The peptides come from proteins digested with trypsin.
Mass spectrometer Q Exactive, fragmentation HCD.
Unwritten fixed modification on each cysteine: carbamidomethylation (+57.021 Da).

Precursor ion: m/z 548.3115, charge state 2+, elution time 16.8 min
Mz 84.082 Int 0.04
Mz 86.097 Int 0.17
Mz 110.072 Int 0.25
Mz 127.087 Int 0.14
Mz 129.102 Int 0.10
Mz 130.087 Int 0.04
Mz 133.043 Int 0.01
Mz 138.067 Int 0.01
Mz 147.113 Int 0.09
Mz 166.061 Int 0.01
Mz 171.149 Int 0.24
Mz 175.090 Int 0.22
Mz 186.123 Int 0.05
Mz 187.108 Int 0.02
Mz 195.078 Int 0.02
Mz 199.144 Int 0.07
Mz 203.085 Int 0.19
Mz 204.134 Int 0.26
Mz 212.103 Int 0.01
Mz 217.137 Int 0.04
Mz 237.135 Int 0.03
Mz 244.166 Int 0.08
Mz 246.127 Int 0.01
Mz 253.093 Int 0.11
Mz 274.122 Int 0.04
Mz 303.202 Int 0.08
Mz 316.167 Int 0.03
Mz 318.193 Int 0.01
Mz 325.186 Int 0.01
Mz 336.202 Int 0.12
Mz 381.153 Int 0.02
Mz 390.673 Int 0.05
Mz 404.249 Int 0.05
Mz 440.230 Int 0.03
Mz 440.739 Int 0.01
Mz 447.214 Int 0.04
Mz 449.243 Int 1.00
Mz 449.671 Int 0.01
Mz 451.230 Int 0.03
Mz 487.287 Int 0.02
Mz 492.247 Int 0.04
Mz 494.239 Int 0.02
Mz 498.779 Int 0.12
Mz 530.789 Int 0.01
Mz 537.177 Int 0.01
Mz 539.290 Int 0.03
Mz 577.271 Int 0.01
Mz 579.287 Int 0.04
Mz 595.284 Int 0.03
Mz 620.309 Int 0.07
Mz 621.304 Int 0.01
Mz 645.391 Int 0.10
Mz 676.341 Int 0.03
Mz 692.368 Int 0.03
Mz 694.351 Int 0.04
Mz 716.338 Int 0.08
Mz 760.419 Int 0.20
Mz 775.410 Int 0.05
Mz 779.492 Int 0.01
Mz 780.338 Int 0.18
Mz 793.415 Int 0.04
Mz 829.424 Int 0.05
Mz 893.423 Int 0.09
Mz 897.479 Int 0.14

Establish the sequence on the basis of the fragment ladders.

The precursor at m/z 548.3115 with charge 2+ has a neutral mass of 1094.608 Da.

We read the y series from the C-terminus, starting from water plus a proton (19.018):
y1 147.113: +128.095 = K
y2 204.134: +57.021 = G
y3 303.202: +99.068 = V
y4 404.249: +101.047 = T
y? 645.391: +241.142 = maybe L/I + Q; order not shown
y? 760.419: +115.028 = D
y? 897.479: +137.060 = H
Beyond the last y ion, up to the whole peptide (MH+): 198.14 = perhaps V + V

b ladder from the N-terminus, baseline proton = 1.007:
b2 199.144: +198.137 = perhaps V + V
b3 336.202: +137.058 = H
b4 451.230: +115.028 = D
b? 579.287: +128.057 = maybe Q, or A + G; order not shown
b? 692.368: +113.081 = L/I
b? 793.415: +101.047 = T
MH+ - H2O - last b ion: 284.19 = maybe K + R; order not shown

From these steps alone: [198.137]HD[128.057]LTVGK. L stands for leucine or isoleucine, which have the same mass.

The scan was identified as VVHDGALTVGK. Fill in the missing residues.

The gap of 198.137 is VV, calculated 198.137.
The gap of 128.057 is GA, calculated 128.059.
Calculated mass 1094.608 Da; observed 1094.608 Da.

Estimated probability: 99%
Peak assignments: K-17 immonium at 84.082 | L/I immonium at 86.097 | H immonium at 110.072 | y1-18 at 129.102 | y1-17 at 130.087 | y1 at 147.113 | a2 at 171.149 | y2-18 at 186.123 | y2-17 at 187.108 | b2 at 199.144 | y2 at 204.134 | int. VH at 237.135 | int. HD at 253.093 | y3 at 303.202 | b3-18 at 318.193 | b3 at 336.202 | int. HDGA at 381.153 | y4 at 404.249 | y9^2 at 449.243 | b4 at 451.230 | y10^2 at 498.779 | b6 at 579.287 | y7 at 645.391 | b7 at 692.368 | y8 at 760.419 | b8-18 at 775.410 | b8 at 793.415 | y9 at 897.479
Apparently also in the isolation window: AMICQTM(+15.99)PK, charge 2, m/z 548.25; its peaks: b2 at 203.085 | y2 at 244.166 | b3 at 316.167 | y4 at 492.247 | y5 at 620.309 | y6 at 780.338 | y7 at 893.423